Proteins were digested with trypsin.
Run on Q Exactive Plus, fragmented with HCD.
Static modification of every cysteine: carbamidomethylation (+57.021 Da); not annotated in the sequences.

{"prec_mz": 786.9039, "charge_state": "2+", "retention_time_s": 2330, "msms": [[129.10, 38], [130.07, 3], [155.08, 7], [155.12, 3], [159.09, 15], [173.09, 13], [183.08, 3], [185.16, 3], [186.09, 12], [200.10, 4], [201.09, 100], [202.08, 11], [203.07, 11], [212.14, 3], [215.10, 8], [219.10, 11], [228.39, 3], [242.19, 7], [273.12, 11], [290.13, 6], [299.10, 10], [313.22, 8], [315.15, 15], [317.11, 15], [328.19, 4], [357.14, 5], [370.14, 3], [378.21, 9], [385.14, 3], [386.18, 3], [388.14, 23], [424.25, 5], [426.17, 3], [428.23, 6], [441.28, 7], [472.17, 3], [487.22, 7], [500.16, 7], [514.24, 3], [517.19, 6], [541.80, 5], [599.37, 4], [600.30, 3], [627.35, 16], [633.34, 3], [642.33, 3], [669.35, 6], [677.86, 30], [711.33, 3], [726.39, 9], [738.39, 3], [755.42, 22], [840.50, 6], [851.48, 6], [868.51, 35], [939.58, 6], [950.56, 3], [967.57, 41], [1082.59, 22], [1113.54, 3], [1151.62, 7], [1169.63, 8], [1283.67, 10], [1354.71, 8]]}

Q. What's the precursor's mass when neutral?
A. It is 1571.793 Da, since (m/z − 1.00728) × 2 gives that value.

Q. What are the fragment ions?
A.
y2: 219.10
y3: 290.13
b2: 242.19
b3: 313.22
b4: 441.28
b6: 755.42
b7: 868.51
b8: 967.57
b9: 1082.59
b9 2+: 541.80
b10: 1169.63
b11: 1283.67
b11 2+: 642.33
b12: 1354.71
b12 2+: 677.86
y2-H2O: 201.09
b4-NH3: 424.25
b6-NH3: 738.39
b7-NH3: 851.48
b8-NH3: 950.56
b10-H2O: 1151.62
b11-H2O 2+: 633.34
b12-NH3 2+: 669.35
a7: 840.50
a8: 939.58
internal-NA: 186.09
internal-AQ: 200.10
internal-SN: 202.08
internal-DS: 203.07
internal-VD: 215.10
internal-SNA: 273.12
internal-DSN-H2O: 299.10
internal-QW: 315.15
internal-DSN: 317.11
internal-LVD: 328.19
internal-AQW: 386.18
internal-DSNA: 388.14
internal-WQL: 428.23
internal-AQWQ: 514.24
Imm-W: 159.09

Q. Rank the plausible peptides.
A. KIAQWQLVDSNAEA
Reliability: secure, 99%

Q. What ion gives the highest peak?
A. Peak at m/z 201.09, assigned y2-H2O: the last 2 residues (EA), charge 1+ after loss of water.

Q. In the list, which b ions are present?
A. b2, b3, b4, b6, b7, b8, b9, b10, b11 and b12.